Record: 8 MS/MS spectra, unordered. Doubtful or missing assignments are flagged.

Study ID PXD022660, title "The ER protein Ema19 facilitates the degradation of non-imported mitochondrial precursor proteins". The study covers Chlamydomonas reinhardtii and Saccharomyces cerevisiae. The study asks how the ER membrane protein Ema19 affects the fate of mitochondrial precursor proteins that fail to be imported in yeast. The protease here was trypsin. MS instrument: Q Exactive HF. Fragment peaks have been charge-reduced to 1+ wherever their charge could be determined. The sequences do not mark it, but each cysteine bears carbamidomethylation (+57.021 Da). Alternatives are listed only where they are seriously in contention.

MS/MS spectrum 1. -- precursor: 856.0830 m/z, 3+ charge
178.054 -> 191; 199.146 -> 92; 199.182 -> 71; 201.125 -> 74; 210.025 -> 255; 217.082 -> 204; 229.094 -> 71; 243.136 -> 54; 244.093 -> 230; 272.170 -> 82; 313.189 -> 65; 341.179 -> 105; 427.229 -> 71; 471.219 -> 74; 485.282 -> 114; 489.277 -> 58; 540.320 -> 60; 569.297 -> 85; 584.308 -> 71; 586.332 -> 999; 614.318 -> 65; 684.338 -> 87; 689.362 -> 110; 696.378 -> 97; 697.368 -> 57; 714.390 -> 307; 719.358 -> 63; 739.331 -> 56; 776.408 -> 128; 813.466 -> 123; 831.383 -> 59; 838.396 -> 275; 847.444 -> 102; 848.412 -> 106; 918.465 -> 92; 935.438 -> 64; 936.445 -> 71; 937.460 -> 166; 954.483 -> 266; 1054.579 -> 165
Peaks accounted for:
199.146: b2
217.082: y2-H2O
313.189: b3
427.229: b4
540.320: b5
838.396: b8-NH3
935.438: y8-H2O
936.445: y8-H2O iso1
937.460: b9-NH3
954.483: b9
Possible sequences:
#1 VVNNLEGEVISSELENKFSNQES at M+1, probability 0.60

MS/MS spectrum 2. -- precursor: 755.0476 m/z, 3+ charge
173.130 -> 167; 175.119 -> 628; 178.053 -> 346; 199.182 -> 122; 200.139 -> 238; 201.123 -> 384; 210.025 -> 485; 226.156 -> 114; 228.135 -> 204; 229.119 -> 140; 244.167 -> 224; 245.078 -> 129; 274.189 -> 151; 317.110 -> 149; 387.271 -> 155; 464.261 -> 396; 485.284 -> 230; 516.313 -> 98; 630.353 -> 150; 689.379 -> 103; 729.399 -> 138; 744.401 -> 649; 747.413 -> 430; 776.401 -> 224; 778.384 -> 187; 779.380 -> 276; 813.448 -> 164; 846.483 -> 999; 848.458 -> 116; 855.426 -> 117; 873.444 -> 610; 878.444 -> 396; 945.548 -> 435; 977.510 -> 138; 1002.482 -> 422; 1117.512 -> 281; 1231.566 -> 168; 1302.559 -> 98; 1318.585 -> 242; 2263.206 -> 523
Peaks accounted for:
175.119: y1
200.139: a2
228.135: b2
245.078: internal DE
274.189: y2
317.110: internal SND
387.271: y3
464.261: b4
516.313: y4
630.353: y5
729.399: b7-H2O
744.401: y6
747.413: b7
846.483: b8
855.426: y7-H2O
873.444: y7
945.548: b9
1002.482: y8
1117.512: y9
1231.566: y10
1318.585: y11
Possible sequences:
#1 NIVHPSVVVSNDEENNELVR, probability 0.99
Mass error: -1.4 ppm; Cleavages seen: 15 of 19; Protein: Serine--tRNA ligase, cytoplasmic (SES1, P07284); Taxon: Saccharomyces cerevisiae

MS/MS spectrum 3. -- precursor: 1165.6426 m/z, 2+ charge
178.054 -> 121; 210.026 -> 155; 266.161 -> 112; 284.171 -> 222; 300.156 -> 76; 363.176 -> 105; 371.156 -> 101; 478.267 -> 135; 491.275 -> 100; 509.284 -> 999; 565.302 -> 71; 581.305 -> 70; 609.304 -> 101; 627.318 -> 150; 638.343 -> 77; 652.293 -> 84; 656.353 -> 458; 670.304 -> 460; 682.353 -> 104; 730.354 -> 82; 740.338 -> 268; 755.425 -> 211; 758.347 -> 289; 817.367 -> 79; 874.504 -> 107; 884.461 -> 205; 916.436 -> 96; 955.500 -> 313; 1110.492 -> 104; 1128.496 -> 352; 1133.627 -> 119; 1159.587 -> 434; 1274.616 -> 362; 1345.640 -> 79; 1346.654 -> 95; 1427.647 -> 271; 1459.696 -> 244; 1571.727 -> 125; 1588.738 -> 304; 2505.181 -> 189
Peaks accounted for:
478.267: y4
565.302: y5
874.504: y8
1133.627: y11
Possible sequences:
#1 TPYPALANAALLASTPVLSPSFK at M+1, probability 0.55

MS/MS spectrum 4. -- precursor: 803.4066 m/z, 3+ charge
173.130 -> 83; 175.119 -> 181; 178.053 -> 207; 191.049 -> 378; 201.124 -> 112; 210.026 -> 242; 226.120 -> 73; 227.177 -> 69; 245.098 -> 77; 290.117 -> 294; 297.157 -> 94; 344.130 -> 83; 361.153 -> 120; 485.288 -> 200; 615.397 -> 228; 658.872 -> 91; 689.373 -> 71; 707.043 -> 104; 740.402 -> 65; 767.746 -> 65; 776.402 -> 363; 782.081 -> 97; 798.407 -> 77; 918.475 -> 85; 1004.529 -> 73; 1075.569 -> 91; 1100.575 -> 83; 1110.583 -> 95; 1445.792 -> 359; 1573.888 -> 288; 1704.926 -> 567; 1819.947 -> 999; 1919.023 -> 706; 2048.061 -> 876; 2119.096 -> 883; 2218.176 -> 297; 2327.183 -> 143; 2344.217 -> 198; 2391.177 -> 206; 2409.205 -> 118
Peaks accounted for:
175.119: y1
191.049: b1
226.120: b2-CH4SO
290.117: b2
297.157: b3-CH4SO
361.153: b3
658.872: y12(2+)
707.043: y19(3+)
782.081: prec-CH4SO(3+)
1100.575: y20-H2O(2+)
1445.792: y13
1573.888: y14
1704.926: y15
1819.947: y16
1919.023: y17
2048.061: y18
2119.096: y19
2218.176: y20
Possible sequences:
#1 (+43.01)-M(+15.99)VAEVDMKEALASGQFRPLTR, probability 0.90
Mass error: -0.3 ppm; Cleavages seen: 10 of 20; Protein: Elongation factor 3A (YEF3, P16521); Taxon: Saccharomyces cerevisiae

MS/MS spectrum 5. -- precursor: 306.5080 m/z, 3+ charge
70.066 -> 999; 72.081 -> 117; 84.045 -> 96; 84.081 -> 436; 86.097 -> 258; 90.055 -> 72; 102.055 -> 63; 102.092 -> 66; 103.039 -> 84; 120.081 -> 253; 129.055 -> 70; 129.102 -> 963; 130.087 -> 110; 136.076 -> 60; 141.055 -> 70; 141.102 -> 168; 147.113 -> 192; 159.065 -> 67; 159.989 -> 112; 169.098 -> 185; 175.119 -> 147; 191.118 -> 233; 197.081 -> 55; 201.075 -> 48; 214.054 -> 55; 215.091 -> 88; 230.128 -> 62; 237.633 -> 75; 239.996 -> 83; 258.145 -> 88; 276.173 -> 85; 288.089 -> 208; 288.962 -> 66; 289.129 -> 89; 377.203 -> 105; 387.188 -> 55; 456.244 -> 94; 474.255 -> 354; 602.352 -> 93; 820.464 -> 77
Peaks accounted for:
70.066: imm P
84.045: imm E-H2O
84.081: imm K-NH3
102.055: imm E
120.081: imm F
129.102: y1-H2O
130.087: y1-NH3
141.102: a2
147.113: y1
169.098: b2
237.633: y4(2+)
258.145: y2-H2O
276.173: internal FK
377.203: y3
456.244: y4-H2O
474.255: y4
602.352: y5
820.464: y7
Possible sequences:
#1 PAFKPTEK, probability 0.99
Mass error: +0.4 ppm; Cleavages seen: 6 of 7; Protein: Large ribosomal subunit protein uL18 (RPL5, P26321); Taxon: Saccharomyces cerevisiae

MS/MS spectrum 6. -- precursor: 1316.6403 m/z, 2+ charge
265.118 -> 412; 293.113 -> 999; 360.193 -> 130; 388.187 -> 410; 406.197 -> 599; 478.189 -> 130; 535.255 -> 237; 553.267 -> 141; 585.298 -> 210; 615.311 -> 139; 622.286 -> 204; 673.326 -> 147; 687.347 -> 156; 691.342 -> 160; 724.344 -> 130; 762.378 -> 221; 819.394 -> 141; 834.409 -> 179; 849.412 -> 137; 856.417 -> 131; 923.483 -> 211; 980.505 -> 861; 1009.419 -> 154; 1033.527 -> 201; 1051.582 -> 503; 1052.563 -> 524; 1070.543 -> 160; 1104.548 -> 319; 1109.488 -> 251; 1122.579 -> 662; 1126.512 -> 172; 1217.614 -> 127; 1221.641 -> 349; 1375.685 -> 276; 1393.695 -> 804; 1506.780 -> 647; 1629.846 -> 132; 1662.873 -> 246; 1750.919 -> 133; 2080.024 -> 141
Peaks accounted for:
265.118: a2
293.113: b2
388.187: b3-H2O
406.197: b3
535.255: b4-H2O
553.267: b4
622.286: b5-H2O
923.483: y8
980.505: y9
1009.419: b9-H2O
1033.527: y10-H2O
1109.488: b10-NH3
1122.579: y11
1126.512: b10
1221.641: y12
1375.685: y14-H2O
1393.695: y14
1506.780: y15
1662.873: y17
2080.024: y21
Possible sequences:
#1 EYIFSENSGVLGDVAAGKEQTFGTL, probability 0.90
Mass error: -1.7 ppm; Cleavages seen: 10 of 24

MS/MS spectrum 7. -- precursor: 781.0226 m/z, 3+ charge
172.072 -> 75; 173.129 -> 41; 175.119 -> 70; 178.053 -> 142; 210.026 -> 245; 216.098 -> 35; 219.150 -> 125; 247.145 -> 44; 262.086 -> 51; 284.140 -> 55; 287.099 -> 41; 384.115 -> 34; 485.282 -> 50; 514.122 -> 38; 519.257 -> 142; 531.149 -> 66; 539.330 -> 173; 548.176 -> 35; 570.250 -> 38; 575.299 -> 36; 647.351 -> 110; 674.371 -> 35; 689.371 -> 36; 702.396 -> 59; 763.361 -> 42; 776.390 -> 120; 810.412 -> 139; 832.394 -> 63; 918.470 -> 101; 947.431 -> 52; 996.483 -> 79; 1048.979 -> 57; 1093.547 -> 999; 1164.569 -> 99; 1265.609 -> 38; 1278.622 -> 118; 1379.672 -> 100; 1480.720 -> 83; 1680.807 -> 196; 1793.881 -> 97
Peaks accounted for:
172.072: b2
216.098: internal TN
262.086: internal NM(+15.99)
284.140: internal PW
287.099: b3
384.115: b4-NH3
519.257: y4
531.149: b5-NH3
548.176: b5
575.299: internal PWYK
647.351: y5
776.390: y13(2+)
810.412: y6
832.394: y14-NH3(2+)
996.483: y7
1093.547: y8
1278.622: y10
1379.672: y11
1480.720: y12
1680.807: y14
1793.881: y15
Possible sequences:
#1 NGDNM(+15.99)IEATTNAPWYKGWEK, probability 0.99
Mass error: -0.9 ppm; Cleavages seen: 13 of 19; Protein: Elongation factor 1-alpha (TEF1, P02994); Taxon: Saccharomyces cerevisiae

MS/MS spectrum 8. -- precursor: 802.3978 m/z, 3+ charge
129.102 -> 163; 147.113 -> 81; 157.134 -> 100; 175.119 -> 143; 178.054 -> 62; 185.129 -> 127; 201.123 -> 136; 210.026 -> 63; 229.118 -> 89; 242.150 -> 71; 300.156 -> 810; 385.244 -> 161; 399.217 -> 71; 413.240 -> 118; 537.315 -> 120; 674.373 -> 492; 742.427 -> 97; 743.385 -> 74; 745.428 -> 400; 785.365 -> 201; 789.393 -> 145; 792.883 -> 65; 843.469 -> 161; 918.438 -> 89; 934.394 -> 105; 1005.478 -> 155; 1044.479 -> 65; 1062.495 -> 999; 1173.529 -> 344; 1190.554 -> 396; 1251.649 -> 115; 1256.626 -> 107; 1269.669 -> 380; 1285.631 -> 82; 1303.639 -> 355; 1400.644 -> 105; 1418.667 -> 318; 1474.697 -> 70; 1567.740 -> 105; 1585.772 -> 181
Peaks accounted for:
129.102: y1-H2O
147.113: y1
157.134: internal LA-CO
185.129: internal LA
201.123: internal VE-CO
229.118: internal VE
242.150: internal LQ
300.156: internal LAD
413.240: internal LADL
537.315: y4
674.373: y5
789.393: y6
792.883: y14-H2O(2+)
918.438: y7
1005.478: y8
1044.479: y9-H2O
1062.495: y9
1173.529: y10-NH3
1190.554: y10
1285.631: y11-H2O
1303.639: y11
1400.644: y12-H2O
1418.667: y12
1585.772: y14-NH3
Possible sequences:
#1 GRVVEVCLADLQGSEDHSFRK at M+3, probability 0.90
Cleavages seen: 10 of 20